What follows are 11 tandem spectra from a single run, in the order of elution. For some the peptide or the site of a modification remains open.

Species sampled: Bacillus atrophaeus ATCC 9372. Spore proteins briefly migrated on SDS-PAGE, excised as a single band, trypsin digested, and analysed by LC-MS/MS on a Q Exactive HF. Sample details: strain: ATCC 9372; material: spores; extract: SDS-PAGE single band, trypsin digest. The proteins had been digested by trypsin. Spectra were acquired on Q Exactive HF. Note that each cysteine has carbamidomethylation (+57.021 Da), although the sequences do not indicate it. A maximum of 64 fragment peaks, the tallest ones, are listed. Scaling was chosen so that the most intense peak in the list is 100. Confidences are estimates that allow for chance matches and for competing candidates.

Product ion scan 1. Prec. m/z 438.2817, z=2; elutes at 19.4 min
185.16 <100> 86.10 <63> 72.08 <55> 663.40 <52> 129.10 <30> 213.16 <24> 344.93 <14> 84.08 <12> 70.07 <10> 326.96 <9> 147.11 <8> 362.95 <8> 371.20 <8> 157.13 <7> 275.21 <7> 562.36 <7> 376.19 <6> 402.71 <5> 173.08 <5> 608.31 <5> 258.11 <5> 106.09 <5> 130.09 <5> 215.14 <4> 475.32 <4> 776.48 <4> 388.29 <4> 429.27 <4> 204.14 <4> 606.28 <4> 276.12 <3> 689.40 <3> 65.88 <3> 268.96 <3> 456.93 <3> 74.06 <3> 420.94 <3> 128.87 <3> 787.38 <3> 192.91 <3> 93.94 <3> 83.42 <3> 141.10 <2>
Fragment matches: imm(V) at 72.08; imm(T) at 74.06; imm(K-NH3) at 84.08; imm(L/I) at 86.10; y1-H2O at 129.10; y1-NH3 at 130.09; y1 at 147.11; a2 at 185.16; b2 at 213.16; internal-IT at 215.14; internal-TSS-H2O at 258.11; y2 at 275.21; internal-TSS at 276.12; y3 at 388.29; precursor-H2O++ at 429.27; y4 at 475.32; y5 at 562.36; y6 at 663.40; y7 at 776.48
Potential peptides:
1. VITSSLKK 99%
Chemical formula: C39H74N10O12; Explained intensity: 76%; Protein's organism: Bacillus atrophaeus

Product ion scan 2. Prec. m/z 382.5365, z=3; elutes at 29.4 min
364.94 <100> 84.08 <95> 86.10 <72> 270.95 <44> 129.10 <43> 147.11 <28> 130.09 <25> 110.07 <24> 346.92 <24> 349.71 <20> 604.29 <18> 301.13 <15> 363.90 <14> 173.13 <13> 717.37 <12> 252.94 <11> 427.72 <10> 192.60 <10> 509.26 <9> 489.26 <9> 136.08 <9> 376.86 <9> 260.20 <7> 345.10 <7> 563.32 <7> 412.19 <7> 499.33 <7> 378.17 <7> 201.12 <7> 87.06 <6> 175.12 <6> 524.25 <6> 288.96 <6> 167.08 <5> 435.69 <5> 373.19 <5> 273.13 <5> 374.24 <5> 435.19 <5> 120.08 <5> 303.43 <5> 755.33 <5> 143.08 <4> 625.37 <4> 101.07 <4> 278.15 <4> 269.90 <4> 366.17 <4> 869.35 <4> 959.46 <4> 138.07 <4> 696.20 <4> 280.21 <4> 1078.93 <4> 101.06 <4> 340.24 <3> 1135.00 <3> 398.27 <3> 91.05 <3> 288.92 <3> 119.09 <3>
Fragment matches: imm(K-NH3) at 84.08; imm(L/I) at 86.10; imm(N) at 87.06; imm(H) at 110.07; y1-H2O at 129.10; y1-NH3 at 130.09; imm(Y) at 136.08; y1 at 147.11; y2 at 260.20; internal-DDN at 345.10; internal-HLD at 366.17; y3 at 374.24; precursor-NH3+++ at 376.86; b6-NH3++ at 378.17; b3-NH3 at 412.19; y7++ at 427.72; b7-NH3++ at 435.19; b7-NH3++ iso1 at 435.69; y4 at 489.26; y8++ at 509.26; y5 at 604.29; y6 at 717.37; b6-NH3 at 755.33
Potential peptides:
1. KYHLDDNLK 99%
Chemical formula: C51H80N14O16; Explained intensity: 52%; Protein's organism: Bacillus atrophaeus

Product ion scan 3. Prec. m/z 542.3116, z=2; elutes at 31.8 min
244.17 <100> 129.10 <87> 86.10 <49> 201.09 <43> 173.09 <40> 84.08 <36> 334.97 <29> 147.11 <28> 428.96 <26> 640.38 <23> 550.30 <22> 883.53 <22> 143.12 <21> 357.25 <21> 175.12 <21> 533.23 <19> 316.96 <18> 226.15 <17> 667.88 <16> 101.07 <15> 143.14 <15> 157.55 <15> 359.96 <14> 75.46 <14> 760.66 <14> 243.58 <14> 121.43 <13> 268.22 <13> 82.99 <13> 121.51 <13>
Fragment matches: imm(K-NH3) at 84.08; imm(L/I) at 86.10; y1-H2O at 129.10; y1 at 147.11; a2 at 173.09; b2 at 201.09; y2-H2O at 226.15; y2 at 244.17; y3 at 357.25; y8 at 883.53
Potential peptides:
1. AENGNIKIPK 90%
Chemical formula: C47H82N14O15; Explained intensity: 56%; Protein's organism: Bacillus atrophaeus

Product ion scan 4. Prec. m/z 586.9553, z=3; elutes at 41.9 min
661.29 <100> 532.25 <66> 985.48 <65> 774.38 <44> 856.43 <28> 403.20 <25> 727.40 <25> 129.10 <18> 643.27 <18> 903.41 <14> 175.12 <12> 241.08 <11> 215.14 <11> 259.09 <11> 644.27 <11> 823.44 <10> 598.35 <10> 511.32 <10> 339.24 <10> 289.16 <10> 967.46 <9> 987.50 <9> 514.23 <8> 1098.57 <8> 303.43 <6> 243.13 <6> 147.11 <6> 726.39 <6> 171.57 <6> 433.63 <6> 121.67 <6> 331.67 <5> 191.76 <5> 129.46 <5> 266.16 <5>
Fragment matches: y1 at 175.12; internal-IT at 215.14; internal-EE-H2O at 241.08; internal-EL at 243.13; internal-EE at 259.09; y2 at 289.16; b3 at 339.24; y3 at 403.20; b5 at 511.32; y4-H2O at 514.23; y4 at 532.25; b6 at 598.35; y5-H2O at 643.27; y5-NH3 at 644.27; y5 at 661.29; b7 at 727.40; y6 at 774.38; b8 at 856.43; y7 at 903.41; b9-H2O at 967.46; b9 at 985.48; b10 at 1098.57
Potential peptides:
1. KPITASEEELEENNR 99%
Chemical formula: C72H119N21O30; Explained intensity: 85%; Protein's organism: Bacillus atrophaeus

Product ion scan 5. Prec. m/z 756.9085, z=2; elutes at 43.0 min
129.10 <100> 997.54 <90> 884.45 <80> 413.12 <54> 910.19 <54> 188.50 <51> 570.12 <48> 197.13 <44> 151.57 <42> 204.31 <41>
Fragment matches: y8 at 884.45; y9 at 997.54
Potential peptides:
1. KTNTALELNANPAR 60%

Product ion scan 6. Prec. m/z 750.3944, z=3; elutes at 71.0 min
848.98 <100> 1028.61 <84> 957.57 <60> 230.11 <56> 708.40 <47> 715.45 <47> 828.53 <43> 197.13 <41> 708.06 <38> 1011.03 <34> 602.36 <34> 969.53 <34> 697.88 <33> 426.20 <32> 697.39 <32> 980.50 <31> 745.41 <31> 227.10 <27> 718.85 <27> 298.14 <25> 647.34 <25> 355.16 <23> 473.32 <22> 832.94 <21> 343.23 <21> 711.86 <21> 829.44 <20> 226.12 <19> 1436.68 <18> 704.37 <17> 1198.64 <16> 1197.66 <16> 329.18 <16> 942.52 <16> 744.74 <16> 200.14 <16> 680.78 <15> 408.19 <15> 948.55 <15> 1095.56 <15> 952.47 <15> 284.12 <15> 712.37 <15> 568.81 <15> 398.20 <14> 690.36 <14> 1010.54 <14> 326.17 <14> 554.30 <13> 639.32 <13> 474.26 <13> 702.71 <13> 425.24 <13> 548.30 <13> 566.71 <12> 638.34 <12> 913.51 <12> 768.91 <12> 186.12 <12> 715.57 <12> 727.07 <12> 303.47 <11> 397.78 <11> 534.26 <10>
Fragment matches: b2 at 230.11; b3 at 329.18; y3 at 343.23; y11++ at 568.81; y13++ at 690.36; y8 at 829.44; y15++ at 832.94; y9 at 942.52; y17-NH3++ at 952.47; y18++ at 1010.54; b9-H2O at 1095.56
Potential peptides:
1. TQVQQWVKDGHIEVNGSPVK 90%
Chemical formula: C99H157N29O31; Explained intensity: 15%; Protein's organism: Bacillus atrophaeus

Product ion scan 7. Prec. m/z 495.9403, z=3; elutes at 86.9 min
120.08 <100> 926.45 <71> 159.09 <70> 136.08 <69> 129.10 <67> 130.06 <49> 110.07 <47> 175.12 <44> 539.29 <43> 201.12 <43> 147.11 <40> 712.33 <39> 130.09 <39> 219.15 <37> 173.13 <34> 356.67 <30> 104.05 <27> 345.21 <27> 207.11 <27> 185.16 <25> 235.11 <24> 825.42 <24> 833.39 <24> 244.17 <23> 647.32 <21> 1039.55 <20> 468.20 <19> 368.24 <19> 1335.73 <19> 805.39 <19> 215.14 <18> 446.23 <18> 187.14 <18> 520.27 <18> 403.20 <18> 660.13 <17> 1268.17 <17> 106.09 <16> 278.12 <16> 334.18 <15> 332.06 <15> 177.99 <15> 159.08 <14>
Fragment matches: imm(H) at 110.07; imm(F) at 120.08; a2 at 173.13; y1 at 175.12; b2 at 201.12; internal-SFV at 334.18; y6++ at 356.67; y4 at 446.23; y9++ at 520.27; y6 at 712.33; y7 at 825.42; y8 at 926.45; y9 at 1039.55
Potential peptides:
1. ISFVITIHEAEAR 99%
Chemical formula: C67H108N18O20; Explained intensity: 37%; Protein's organism: Bacillus atrophaeus

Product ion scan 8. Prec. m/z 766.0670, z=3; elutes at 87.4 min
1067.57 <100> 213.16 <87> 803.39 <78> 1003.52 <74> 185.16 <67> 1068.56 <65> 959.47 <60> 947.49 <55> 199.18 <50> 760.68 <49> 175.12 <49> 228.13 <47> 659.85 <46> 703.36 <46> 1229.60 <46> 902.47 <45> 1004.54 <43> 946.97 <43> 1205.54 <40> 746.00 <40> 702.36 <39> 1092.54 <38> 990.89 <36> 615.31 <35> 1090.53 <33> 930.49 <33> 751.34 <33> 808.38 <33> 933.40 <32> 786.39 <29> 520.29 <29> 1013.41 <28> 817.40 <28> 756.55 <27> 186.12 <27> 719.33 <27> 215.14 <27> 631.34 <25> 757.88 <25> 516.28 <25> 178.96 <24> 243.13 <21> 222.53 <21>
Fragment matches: y1 at 175.12; a2 at 215.14; b2 at 243.13; y4 at 516.28; y10++ at 615.31; y5 at 702.36; y7 at 902.47; b8 at 930.49; y8 at 1003.52; b9 at 1067.57; y10 at 1229.60
Potential peptides:
1. IEVIDRGFHPETTVWNQVR 90%
Chemical formula: C103H158N30O30; Explained intensity: 27%; Protein's organism: Bacillus atrophaeus

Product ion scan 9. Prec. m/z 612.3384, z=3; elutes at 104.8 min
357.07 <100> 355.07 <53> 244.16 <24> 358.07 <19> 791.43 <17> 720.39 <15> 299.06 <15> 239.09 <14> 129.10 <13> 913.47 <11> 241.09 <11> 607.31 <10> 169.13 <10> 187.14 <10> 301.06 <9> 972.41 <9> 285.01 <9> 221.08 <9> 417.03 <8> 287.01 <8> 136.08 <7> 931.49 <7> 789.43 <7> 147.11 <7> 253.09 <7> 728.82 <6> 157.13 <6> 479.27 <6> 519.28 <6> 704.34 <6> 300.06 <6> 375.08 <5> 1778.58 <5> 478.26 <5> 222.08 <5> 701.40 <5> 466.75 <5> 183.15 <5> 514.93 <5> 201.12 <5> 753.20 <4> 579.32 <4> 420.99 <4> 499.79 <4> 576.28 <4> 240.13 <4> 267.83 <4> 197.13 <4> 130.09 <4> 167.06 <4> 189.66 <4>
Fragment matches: y1-H2O at 129.10; y1-NH3 at 130.09; imm(Y) at 136.08; y1 at 147.11; y2 at 244.16; y4 at 478.26; y5 at 607.31; b7 at 701.40; y6 at 720.39; y7 at 791.43; b9-H2O at 913.47; b9 at 931.49
Potential peptides:
1. GGIKLMTETLALEYAPK 99%
Chemical formula: C83H139N19O25S; Explained intensity: 24%; Protein's organism: Bacillus atrophaeus

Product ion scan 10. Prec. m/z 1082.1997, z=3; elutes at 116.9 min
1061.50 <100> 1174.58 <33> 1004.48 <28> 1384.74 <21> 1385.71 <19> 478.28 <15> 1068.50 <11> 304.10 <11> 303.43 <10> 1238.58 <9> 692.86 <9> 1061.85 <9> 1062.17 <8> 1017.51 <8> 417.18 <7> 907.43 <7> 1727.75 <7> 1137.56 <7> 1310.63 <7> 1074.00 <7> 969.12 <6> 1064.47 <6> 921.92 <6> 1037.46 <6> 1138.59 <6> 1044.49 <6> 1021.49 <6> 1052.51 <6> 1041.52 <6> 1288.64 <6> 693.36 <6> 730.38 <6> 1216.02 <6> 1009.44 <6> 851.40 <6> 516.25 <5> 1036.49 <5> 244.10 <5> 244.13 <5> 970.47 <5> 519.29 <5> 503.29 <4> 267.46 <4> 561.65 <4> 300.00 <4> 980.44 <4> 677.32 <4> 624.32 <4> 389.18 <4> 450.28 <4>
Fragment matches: b3 at 244.10; y4 at 478.28; y13++ at 692.86; b7 at 730.38; y8 at 907.43; b17-H2O++ at 921.92; b18-H2O++ at 970.47; y9 at 1004.48; y10-NH3 at 1044.49; y10 at 1061.50; y11 at 1174.58; b12 at 1310.63; y13 at 1384.74
Potential peptides:
1. AGDLM(+15.99)IITDHINFMGTNPLIGPNEADFGVR 85%
Chemical formula: C142H222N38O45S2; Explained intensity: 51%; Protein's organism: Bacillus atrophaeus

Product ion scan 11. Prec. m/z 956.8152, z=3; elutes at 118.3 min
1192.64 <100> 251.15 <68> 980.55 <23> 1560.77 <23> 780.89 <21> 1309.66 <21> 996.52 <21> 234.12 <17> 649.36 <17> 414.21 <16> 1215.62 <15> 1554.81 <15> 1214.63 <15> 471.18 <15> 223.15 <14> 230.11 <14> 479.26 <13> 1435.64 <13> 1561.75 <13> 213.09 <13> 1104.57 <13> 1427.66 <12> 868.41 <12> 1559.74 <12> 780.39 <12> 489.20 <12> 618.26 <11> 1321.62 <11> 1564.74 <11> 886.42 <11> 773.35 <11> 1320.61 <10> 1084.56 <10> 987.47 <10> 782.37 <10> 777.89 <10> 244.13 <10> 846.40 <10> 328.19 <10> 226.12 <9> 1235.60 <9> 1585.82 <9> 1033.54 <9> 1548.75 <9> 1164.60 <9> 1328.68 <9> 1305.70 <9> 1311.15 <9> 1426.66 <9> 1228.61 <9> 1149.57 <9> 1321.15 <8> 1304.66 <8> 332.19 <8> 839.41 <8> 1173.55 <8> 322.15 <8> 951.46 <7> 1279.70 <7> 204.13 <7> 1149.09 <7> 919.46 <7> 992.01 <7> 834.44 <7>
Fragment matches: y2 at 204.13; internal-PD at 213.09; a2 at 223.15; internal-DK at 244.13; b2 at 251.15; y3 at 332.19; b3 at 414.21; y4 at 479.26; y6 at 649.36; b6 at 773.35; b13++ at 782.37; b7-H2O at 868.41; b7 at 886.42; y9 at 980.55; b8 at 987.47; y18++ at 992.01; b10 at 1173.55; y11 at 1192.64; y12 at 1305.70; y23++ at 1309.66; b11 at 1320.61; b11 iso1 at 1321.62; b12 at 1435.64
Potential peptides:
1. LHYEETITEGFDKIPDAFLGLFQGK 90%
Chemical formula: C134H198N30O40; Explained intensity: 48%; Protein's organism: Bacillus atrophaeus